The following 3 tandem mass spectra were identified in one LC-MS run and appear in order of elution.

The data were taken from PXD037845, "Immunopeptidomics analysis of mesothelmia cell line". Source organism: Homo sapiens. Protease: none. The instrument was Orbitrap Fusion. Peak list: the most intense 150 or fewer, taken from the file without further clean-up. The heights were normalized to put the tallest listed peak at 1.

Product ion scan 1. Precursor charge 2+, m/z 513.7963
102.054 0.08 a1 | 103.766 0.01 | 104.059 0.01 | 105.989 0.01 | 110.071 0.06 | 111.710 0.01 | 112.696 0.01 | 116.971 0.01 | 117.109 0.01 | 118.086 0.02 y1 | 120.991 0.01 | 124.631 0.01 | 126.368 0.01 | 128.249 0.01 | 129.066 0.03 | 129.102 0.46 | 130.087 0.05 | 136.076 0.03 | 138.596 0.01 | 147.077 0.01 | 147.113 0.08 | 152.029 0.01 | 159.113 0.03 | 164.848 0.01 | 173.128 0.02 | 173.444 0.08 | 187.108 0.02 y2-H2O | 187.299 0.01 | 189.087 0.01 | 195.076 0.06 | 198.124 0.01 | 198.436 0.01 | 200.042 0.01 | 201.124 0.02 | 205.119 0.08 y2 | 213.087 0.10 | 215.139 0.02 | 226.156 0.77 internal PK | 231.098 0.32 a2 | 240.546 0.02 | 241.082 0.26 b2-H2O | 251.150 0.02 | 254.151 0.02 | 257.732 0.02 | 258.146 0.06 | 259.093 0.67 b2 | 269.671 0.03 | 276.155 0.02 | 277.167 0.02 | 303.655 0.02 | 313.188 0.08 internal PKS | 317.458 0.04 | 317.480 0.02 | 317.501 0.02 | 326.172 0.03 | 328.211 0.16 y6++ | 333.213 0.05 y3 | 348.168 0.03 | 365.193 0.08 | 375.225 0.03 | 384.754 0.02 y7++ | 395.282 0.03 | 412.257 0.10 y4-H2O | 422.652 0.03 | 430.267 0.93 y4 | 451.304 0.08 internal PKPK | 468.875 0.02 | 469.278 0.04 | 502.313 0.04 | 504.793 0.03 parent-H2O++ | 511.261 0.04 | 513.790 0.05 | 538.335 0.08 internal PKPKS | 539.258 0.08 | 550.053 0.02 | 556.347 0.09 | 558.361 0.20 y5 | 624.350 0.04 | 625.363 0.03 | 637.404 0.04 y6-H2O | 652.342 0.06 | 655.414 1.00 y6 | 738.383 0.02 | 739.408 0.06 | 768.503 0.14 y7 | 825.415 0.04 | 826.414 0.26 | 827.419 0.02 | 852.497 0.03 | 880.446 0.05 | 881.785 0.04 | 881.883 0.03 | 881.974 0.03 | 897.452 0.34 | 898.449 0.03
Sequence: EEIPKPKSV
Match probability: 0.99
Next best: none
Molecular formula: C46H79N11O15; Theoretical neutral mass: 1025.5757 Da; Bond coverage: 7 of 8; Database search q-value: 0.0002; Source protein: Eukaryotic peptide chain release factor GTP-binding subunit ERF3A (GSPT1, P15170); Organism: Homo sapiens

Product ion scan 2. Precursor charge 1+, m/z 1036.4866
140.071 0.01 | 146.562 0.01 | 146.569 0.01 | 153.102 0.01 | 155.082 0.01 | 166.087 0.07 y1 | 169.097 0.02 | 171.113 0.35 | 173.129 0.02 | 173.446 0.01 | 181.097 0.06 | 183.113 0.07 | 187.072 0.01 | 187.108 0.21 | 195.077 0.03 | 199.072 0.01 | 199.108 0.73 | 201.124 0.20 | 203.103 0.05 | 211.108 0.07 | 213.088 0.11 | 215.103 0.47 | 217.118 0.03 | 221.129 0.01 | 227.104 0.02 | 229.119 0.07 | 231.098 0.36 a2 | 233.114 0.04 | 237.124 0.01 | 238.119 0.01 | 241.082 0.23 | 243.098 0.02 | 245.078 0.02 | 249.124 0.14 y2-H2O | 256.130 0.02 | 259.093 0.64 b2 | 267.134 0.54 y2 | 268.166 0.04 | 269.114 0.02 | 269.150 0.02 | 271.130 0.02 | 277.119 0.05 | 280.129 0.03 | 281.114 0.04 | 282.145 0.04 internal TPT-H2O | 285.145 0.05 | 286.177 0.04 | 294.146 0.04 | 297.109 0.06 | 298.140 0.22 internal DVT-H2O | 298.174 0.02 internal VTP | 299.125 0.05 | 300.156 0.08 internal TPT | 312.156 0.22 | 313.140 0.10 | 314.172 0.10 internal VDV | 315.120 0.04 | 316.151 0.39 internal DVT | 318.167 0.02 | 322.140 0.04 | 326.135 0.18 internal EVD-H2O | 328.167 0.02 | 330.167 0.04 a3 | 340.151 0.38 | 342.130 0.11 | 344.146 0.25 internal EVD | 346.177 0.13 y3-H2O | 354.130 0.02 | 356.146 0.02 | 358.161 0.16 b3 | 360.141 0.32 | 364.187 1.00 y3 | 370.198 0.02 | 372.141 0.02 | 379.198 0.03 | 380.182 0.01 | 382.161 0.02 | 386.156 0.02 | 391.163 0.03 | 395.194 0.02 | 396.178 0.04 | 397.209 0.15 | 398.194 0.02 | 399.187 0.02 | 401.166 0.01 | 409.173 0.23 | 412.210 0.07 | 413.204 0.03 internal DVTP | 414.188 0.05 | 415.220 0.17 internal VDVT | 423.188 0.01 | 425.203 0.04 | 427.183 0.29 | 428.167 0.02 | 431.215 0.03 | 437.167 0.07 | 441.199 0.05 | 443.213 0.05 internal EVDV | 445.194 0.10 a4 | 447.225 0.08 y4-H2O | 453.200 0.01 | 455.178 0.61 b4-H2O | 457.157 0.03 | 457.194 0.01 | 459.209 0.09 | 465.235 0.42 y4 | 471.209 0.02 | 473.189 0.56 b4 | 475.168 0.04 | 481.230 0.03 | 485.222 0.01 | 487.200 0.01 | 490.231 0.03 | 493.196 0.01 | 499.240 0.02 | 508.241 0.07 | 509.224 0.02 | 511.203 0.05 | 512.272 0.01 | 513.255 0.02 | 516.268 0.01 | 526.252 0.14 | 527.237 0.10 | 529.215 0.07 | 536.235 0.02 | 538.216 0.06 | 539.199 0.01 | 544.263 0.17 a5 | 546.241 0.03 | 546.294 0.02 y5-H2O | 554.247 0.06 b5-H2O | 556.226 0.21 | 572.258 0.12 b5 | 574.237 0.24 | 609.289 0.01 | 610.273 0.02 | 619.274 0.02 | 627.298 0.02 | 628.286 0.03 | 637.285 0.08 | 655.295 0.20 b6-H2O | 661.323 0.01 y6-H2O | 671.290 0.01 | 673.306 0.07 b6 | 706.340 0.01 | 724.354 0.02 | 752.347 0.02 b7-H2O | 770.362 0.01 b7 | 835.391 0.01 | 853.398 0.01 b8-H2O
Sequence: EEVDVTPTF
Match probability: 0.99
Next best: none
Molecular formula: C46H69N9O18; Theoretical neutral mass: 1035.4761 Da; Bond coverage: 7 of 8; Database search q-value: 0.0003; Source protein: Eukaryotic initiation factor 4A-III (EIF4A3, P38919); Organism: Homo sapiens

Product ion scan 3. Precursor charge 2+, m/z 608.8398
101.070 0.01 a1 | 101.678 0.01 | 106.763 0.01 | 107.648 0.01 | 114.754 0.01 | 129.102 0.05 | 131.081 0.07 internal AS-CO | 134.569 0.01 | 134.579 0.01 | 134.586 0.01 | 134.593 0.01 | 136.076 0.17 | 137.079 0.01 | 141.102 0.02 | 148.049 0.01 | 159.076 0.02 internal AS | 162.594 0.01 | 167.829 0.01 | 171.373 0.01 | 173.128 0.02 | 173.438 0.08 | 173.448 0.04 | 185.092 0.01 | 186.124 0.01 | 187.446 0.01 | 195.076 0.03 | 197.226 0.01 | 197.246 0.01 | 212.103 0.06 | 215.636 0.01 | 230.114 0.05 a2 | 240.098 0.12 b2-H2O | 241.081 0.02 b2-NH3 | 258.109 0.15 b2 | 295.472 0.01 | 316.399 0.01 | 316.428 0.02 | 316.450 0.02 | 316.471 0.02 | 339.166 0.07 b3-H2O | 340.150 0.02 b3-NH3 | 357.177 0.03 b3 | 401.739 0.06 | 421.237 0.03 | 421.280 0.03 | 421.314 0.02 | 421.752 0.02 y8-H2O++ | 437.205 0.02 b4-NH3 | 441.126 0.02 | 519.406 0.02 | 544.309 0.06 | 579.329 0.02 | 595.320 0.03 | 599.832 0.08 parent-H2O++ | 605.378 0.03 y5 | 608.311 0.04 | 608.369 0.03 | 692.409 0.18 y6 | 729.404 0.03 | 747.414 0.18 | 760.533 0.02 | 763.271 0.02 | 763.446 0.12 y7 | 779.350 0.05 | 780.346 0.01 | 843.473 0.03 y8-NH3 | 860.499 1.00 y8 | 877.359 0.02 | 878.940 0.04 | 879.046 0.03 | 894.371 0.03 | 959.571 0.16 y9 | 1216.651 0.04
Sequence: QEVPASGLFRI
Match probability: 0.99
Next best: none
Molecular formula: C55H89N15O16; Theoretical neutral mass: 1215.6612 Da; Bond coverage: 5 of 10; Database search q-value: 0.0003; Source protein: Asparagine synthetase domain-containing protein 1 (ASNSD1, Q9NWL6); Organism: Homo sapiens